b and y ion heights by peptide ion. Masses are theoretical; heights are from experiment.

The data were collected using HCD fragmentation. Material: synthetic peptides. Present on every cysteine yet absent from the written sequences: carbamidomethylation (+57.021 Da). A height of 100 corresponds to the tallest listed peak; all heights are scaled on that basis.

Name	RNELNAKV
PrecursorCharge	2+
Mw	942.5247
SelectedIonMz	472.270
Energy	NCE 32
add_peak(118.086, 7) (y(1))
add_peak(246.181, 20) (y(2))
add_peak(257.143, 2) (b(4)++)
add_peak(271.151, 4) (b(2))
add_peak(314.164, 3) (b(5)++)
add_peak(317.218, 4) (y(3))
add_peak(349.683, 3) (b(6)++)
add_peak(400.194, 34) (b(3))
add_peak(513.278, 28) (b(4))
add_peak(627.321, 94) (b(5))
add_peak(698.358, 100) (b(6))
add_peak(826.453, 11) (b(7))

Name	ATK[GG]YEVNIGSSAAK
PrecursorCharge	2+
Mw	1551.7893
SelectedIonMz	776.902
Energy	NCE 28
add_peak(147.113, 8) (y(1))
add_peak(173.092, 4) (b(2))
add_peak(218.150, 5) (y(2))
add_peak(289.187, 3) (y(3))
add_peak(376.219, 6) (y(4))
add_peak(415.230, 37) (b(3))
add_peak(463.251, 6) (y(5))
add_peak(520.273, 32) (y(6))
add_peak(578.293, 13) (b(4))
add_peak(633.357, 14) (y(7))
add_peak(690.859, 52) (y(12)++)
add_peak(707.336, 11) (b(5))
add_peak(741.383, 19) (y(13)++)
add_peak(747.400, 43) (y(8))
add_peak(806.404, 11) (b(6))
add_peak(846.468, 42) (y(9))
add_peak(975.511, 61) (y(10))
add_peak(1033.531, 8) (b(8))
add_peak(1138.574, 100) (y(11))
add_peak(1380.712, 7) (y(12))
add_peak(1406.691, 3) (b(13))

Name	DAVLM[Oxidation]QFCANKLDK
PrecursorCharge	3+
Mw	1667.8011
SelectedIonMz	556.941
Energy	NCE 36
add_peak(147.113, 51) (y(1))
add_peak(187.071, 100) (b(2))
add_peak(262.140, 40) (y(2))
add_peak(286.140, 32) (b(3))
add_peak(375.224, 26) (y(3))
add_peak(399.224, 4) (b(4))
add_peak(424.718, 9) (y(7)++)
add_peak(498.253, 10) (y(8)++)
add_peak(503.319, 15) (y(4))
add_peak(562.282, 12) (y(9)++)
add_peak(617.362, 21) (y(5))
add_peak(635.800, 31) (y(10)++)
add_peak(688.399, 33) (y(6))
add_peak(692.342, 12) (y(11)++)
add_peak(848.429, 52) (y(7))
add_peak(995.498, 53) (y(8))
add_peak(1123.556, 27) (y(9))

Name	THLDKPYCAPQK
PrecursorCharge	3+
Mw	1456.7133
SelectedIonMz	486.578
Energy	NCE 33
add_peak(147.113, 36) (y(1))
add_peak(239.114, 100) (b(2))
add_peak(275.171, 4) (y(2))
add_peak(346.690, 5) (b(6)++)
add_peak(352.198, 21) (b(3))
add_peak(372.224, 42) (y(3))
add_peak(428.222, 6) (b(7)++)
add_peak(432.208, 20) (y(7)++)
add_peak(443.261, 15) (y(4))
add_peak(467.225, 12) (b(4))
add_peak(496.255, 18) (y(8)++)
add_peak(508.237, 7) (b(8)++)
add_peak(543.755, 24) (b(9)++)
add_peak(553.769, 8) (y(9)++)
add_peak(592.282, 7) (b(10)++)
add_peak(595.320, 6) (b(5))
add_peak(603.292, 21) (y(5))
add_peak(610.311, 35) (y(10)++)
add_peak(656.311, 3) (b(11)++)
add_peak(678.840, 3) (y(11)++)
add_peak(766.355, 16) (y(6))
add_peak(855.436, 2) (b(7))
add_peak(863.408, 59) (y(7))
add_peak(991.503, 3) (y(8))
add_peak(1086.504, 8) (b(9))
add_peak(1106.530, 3) (y(9))

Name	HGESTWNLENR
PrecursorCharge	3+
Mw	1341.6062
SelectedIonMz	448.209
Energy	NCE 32
add_peak(175.119, 38) (y(1))
add_peak(195.088, 29) (b(2))
add_peak(266.148, 2) (y(4)++)
add_peak(289.162, 61) (y(2))
add_peak(324.130, 37) (b(3))
add_peak(349.648, 3) (b(6)++)
add_peak(411.162, 17) (b(4))
add_peak(418.204, 79) (y(3))
add_peak(512.210, 53) (b(5))
add_peak(531.289, 76) (y(4))
add_peak(645.331, 100) (y(5))
add_peak(698.289, 16) (b(6))
add_peak(812.332, 14) (b(7))
add_peak(831.411, 7) (y(6))

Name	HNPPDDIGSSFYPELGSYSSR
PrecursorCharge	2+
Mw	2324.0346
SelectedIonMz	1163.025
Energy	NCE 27
add_peak(252.109, 39) (b(2))
add_peak(561.242, 3) (b(5))
add_peak(656.300, 2) (y(6))
add_peak(676.269, 3) (b(6))
add_peak(769.384, 3) (y(7))
add_peak(789.353, 2) (b(7))
add_peak(988.947, 2) (y(18)++)
add_peak(995.479, 10) (y(9))
add_peak(1037.474, 100) (y(19)++)
add_peak(1094.495, 8) (y(20)++)
add_peak(1158.543, 3) (y(10))
add_peak(1305.611, 2) (y(11))
add_peak(1330.570, 4) (b(12))
add_peak(1392.643, 2) (y(12))
add_peak(1536.697, 5) (y(14))
add_peak(1649.781, 4) (y(15))
add_peak(1764.807, 3) (y(16))
add_peak(1976.887, 2) (y(18))

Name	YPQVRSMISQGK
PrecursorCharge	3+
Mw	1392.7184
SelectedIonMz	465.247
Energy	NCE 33
add_peak(147.113, 18) (y(1))
add_peak(204.134, 31) (y(2))
add_peak(261.123, 4) (b(2))
add_peak(332.193, 4) (y(3))
add_peak(419.225, 21) (y(4))
add_peak(453.745, 4) (y(8)++)
add_peak(503.279, 25) (y(9)++)
add_peak(532.309, 5) (y(5))
add_peak(567.308, 62) (y(10)++)
add_peak(595.803, 9) (b(10)++)
add_peak(615.835, 100) (y(11)++)
add_peak(624.314, 24) (b(11)++)
add_peak(663.349, 1) (y(6))
add_peak(750.381, 3) (y(7))
add_peak(862.424, 1) (b(7))
add_peak(1005.551, 4) (y(9))

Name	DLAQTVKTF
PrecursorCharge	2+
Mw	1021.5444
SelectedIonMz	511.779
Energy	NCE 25
add_peak(166.086, 30) (y(1))
add_peak(229.118, 100) (b(2))
add_peak(267.134, 34) (y(2))
add_peak(300.155, 40) (b(3))
add_peak(362.205, 10) (y(6)++)
add_peak(378.716, 2) (b(7)++)
add_peak(395.229, 33) (y(3))
add_peak(397.724, 25) (y(7)++)
add_peak(428.214, 11) (b(4))
add_peak(429.240, 3) (b(8)++)
add_peak(454.266, 3) (y(8)++)
add_peak(494.297, 19) (y(4))
add_peak(529.262, 9) (b(5))
add_peak(595.345, 60) (y(5))
add_peak(628.330, 10) (b(6))
add_peak(723.404, 40) (y(6))
add_peak(756.425, 2) (b(7))
add_peak(794.441, 66) (y(7))
add_peak(857.473, 18) (b(8))

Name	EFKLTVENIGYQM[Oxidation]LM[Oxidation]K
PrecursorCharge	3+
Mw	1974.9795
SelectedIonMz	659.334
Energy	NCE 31
add_peak(147.113, 20) (y(1))
add_peak(294.148, 20) (y(2))
add_peak(341.667, 4) (y(5)++)
add_peak(405.213, 2) (b(3))
add_peak(407.232, 11) (y(3))
add_peak(423.198, 9) (y(6)++)
add_peak(451.709, 5) (y(7)++)
add_peak(508.251, 5) (y(8)++)
add_peak(518.297, 7) (b(4))
add_peak(554.268, 18) (y(4))
add_peak(619.345, 11) (b(5))
add_peak(718.413, 13) (b(6))
add_peak(845.390, 29) (y(6))
add_peak(847.456, 13) (b(7))
add_peak(850.442, 2) (y(14)++)
add_peak(902.411, 100) (y(7))
add_peak(961.499, 38) (b(8))
add_peak(1015.495, 7) (y(8))
add_peak(1129.538, 4) (y(9))
add_peak(1131.604, 4) (b(10))

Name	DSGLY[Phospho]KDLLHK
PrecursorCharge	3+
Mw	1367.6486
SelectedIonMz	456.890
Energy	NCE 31
add_peak(147.113, 17) (y(1))
add_peak(203.066, 19) (b(2))
add_peak(255.674, 8) (y(4)++)
add_peak(260.088, 3) (b(3))
add_peak(284.172, 27) (y(2))
add_peak(377.235, 1) (y(6)++)
add_peak(397.256, 13) (y(3))
add_peak(498.749, 46) (y(7)++)
add_peak(510.340, 13) (y(4))
add_peak(555.291, 28) (y(8)++)
add_peak(583.802, 100) (y(9)++)
add_peak(611.779, 1) (b(10)++)
add_peak(625.367, 14) (y(5))
add_peak(627.318, 20) (y(10)++)
add_peak(744.296, 4) (b(6))
add_peak(753.462, 10) (y(6))
add_peak(859.323, 3) (b(7))
add_peak(972.407, 1) (b(8))
add_peak(996.491, 11) (y(7))

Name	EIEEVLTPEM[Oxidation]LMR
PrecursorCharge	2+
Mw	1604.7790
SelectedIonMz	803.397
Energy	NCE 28
add_peak(175.119, 13) (y(1))
add_peak(243.134, 17) (b(2))
add_peak(372.177, 13) (b(3))
add_peak(501.219, 28) (b(4))
add_peak(566.279, 5) (y(4))
add_peak(600.288, 27) (b(5))
add_peak(713.372, 6) (b(6))
add_peak(792.374, 100) (y(6))
add_peak(893.422, 73) (y(7))
add_peak(1006.506, 80) (y(8))
add_peak(1105.574, 17) (y(9))
add_peak(1234.617, 12) (y(10))
add_peak(1363.660, 12) (y(11))